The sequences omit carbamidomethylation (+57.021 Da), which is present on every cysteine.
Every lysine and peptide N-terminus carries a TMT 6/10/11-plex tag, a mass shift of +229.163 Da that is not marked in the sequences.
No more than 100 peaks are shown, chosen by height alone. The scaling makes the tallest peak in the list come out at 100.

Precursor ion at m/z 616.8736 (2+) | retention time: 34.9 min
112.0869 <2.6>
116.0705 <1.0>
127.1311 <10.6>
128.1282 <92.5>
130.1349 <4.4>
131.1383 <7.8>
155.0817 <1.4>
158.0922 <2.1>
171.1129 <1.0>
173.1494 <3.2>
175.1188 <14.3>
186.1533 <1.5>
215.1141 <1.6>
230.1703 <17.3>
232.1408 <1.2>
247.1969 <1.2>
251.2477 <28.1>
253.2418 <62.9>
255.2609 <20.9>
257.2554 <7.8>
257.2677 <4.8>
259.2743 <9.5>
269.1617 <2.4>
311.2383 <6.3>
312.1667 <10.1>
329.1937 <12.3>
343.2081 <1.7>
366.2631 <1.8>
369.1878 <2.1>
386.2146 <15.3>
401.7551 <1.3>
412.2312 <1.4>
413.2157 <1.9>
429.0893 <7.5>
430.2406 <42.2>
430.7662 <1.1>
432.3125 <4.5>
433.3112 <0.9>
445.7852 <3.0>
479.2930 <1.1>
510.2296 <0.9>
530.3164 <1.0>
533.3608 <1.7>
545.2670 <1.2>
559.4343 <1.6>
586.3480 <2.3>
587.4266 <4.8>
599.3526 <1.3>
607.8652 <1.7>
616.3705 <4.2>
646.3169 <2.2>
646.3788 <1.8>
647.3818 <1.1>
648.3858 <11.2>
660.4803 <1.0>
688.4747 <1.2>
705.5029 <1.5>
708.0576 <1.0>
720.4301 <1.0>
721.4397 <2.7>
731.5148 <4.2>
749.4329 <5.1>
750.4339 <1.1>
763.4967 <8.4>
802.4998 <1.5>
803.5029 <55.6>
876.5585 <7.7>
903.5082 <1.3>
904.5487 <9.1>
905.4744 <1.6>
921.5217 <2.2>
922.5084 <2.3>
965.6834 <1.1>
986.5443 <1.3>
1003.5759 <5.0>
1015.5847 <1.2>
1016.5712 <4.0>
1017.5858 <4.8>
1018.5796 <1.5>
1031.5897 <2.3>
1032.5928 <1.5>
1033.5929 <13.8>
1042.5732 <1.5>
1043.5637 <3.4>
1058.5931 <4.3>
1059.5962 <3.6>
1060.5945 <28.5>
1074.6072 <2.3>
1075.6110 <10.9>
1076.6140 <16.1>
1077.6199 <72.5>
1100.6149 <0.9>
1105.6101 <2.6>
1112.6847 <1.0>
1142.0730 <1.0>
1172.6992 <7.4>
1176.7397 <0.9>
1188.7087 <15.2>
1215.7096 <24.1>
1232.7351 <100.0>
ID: KTDTPGR
Match confidence: firm, 99%
Modifications: only the fixed ones
Elemental formula: C47[13C]8H95N13[15N]2O16
Calculated monoisotopic mass: 1231.7290 Da
Intensity explained: 46%
Protein match: Zgc:153704 (A0A3Q2G183)
Residues: 139-145
Neutral mass: 1231.733 Da
Assignments:
1232.7351,precursor
128.1282,tag reporter
803.5029,b3
430.2406,y4
230.1703,intact tag
175.1188,y1
329.1937,y3
127.1311,tag reporter
312.1667,y3-NH3
904.5487,b4
131.1383,tag reporter
876.5585,a4
587.4266,b1
130.1349,tag reporter
112.0869,immonium R-NH3
646.3169,y6
158.0922,y1-NH3
413.2157,y4-NH3
607.8652,precursor-H2O^2
559.4343,a1
215.1141,y2-NH3
412.2312,y4-H2O
545.2670,y5
688.4747,b2
232.1408,y2
660.4803,a2

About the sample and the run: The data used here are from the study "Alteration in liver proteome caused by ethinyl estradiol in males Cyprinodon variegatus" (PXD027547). Source species: Cyprinodon variegatus. The sample: run type: fraction series; material: liver; sex: male; TMT mix: 5 ethinyl estradiol 100 ng/L pools and 5 solvent control (DMSO) pools; time: 7 days exposure. The proteins had been digested by trypsin. The peptides were measured on LTQ Orbitrap Elite.